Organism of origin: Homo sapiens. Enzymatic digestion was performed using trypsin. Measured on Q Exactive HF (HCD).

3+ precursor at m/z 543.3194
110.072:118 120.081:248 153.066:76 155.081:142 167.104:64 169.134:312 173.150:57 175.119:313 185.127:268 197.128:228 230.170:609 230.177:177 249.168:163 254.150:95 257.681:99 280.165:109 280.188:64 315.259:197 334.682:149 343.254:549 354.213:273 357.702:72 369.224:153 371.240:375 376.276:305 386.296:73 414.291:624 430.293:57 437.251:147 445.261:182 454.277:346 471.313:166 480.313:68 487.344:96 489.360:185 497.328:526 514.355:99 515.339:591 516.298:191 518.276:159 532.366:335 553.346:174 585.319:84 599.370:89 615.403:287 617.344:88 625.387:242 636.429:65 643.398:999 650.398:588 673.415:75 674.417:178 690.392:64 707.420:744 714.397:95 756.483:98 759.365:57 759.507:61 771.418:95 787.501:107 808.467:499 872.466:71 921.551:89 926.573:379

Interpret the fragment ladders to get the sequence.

Precursor at m/z 543.3194 and 3+, hence neutral mass 1626.936 Da.

y series (read from the C-terminus; start 19.018, water plus a proton):
y1 175.119: +156.101 = R
y3 371.240: +196.121 = a gap that may be P + V (this step gives no order)
y4 518.276: +147.036 = M(+15.99)
y5 617.344: +99.068 = V
y6 714.397: +97.053 = P
y7 771.418: +57.021 = G
y8 872.466: +101.048 = T
From the final y ion to the whole peptide (MH+): 755.48 = a stretch of undetermined residues

Reading the b ions from the N-terminus, with a proton (1.007) as the start:
b1 343.254: +342.247 = L/I with the terminal +229.16
b2 414.291: +71.037 = A
b3 515.339: +101.048 = T
b4 643.398: +128.059 = Q
b5 756.483: +113.085 = L/I

These steps get as far as (+229.16)-LATQLTGPVM(+15.99)(196.121 Da)R, leaving the gaps open. L stands for leucine or isoleucine, which have the same mass.

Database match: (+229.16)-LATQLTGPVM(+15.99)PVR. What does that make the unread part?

196.121 Da is PV, whose residues add up to 196.121.
Peptide mass: 1626.933 Da (calculated).

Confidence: very high
Assigned peaks: {"175.119": "y(1)", "371.240": "y(3)", "518.276": "y(4)", "617.344": "y(5)", "714.397": "y(6)", "357.702": "y(6)++", "771.418": "y(7)", "872.466": "y(8)", "343.254": "b(1)", "414.291": "b(2)", "515.339": "b(3)", "643.398": "b(4)", "756.483": "b(5)", "354.213": "y(3)-NH3", "454.277": "y(4)-CH4SO", "553.346": "y(5)-CH4SO", "650.398": "y(6)-CH4SO", "707.420": "y(7)-CH4SO", "808.467": "y(8)-CH4SO", "921.551": "y(9)-CH4SO", "497.328": "b(3)-H2O", "625.387": "b(4)-H2O", "315.259": "a(1)", "386.296": "a(2)", "487.344": "a(3)", "615.403": "a(4)", "254.150": "int GPV", "230.170": "cleaved tag"}